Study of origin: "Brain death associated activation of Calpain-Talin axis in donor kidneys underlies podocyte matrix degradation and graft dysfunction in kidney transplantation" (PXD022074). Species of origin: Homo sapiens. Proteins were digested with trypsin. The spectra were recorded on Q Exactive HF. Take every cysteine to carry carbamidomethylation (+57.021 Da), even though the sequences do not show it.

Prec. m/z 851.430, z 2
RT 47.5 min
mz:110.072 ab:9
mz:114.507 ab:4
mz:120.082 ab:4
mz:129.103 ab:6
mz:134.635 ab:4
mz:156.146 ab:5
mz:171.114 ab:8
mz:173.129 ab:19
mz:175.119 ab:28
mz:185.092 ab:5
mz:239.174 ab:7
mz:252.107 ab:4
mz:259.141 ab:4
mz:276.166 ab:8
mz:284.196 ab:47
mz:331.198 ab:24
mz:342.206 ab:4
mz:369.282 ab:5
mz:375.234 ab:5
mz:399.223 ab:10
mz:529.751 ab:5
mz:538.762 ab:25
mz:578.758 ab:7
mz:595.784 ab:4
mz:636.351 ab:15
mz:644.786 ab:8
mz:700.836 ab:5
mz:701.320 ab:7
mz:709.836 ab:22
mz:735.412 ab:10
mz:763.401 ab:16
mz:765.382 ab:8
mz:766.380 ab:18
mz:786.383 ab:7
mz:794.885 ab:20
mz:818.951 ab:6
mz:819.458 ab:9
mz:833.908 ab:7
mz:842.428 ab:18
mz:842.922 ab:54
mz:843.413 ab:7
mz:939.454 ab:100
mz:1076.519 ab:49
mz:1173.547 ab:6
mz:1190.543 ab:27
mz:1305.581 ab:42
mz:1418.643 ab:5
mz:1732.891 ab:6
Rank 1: LGLLDNHSSEFNVTR
Estimated probability: 99%
Modifications: none
Calculated mass: 1700.8482 Da
Intensity explained: 83%
Protein match: Lon protease homolog, mitochondrial (LONP1, P36776)
Residues: 445-459
Precursor neutral mass: 1700.845 Da
Annotation: 110.072 [immonium H]; 120.082 [immonium F]; 171.114 [b2]; 175.119 [y1]; 252.107 [internal NH]; 259.141 [y2-NH3]; 276.166 [y2]; 284.196 [b3]; 375.234 [y3]; 399.223 [internal GLLD]; 529.751 [y9-H2O++]; 538.762 [y9++]; 595.784 [y10++]; 636.351 [y5]; 644.786 [y11-NH3++]; 700.836 [y12-H2O++]; 701.320 [y12-NH3++]; 709.836 [y12++]; 735.412 [a7]; 763.401 [b7]; 765.382 [y6]; 766.380 [y13++]; 786.383 [y14-NH3++]; 794.885 [y14++]; 842.428 [precursor-H2O++]; 842.922 [precursor-NH3++]; 939.454 [y8]; 1076.519 [y9]; 1173.547 [y10-NH3]; 1190.543 [y10]; 1305.581 [y11]; 1418.643 [y12]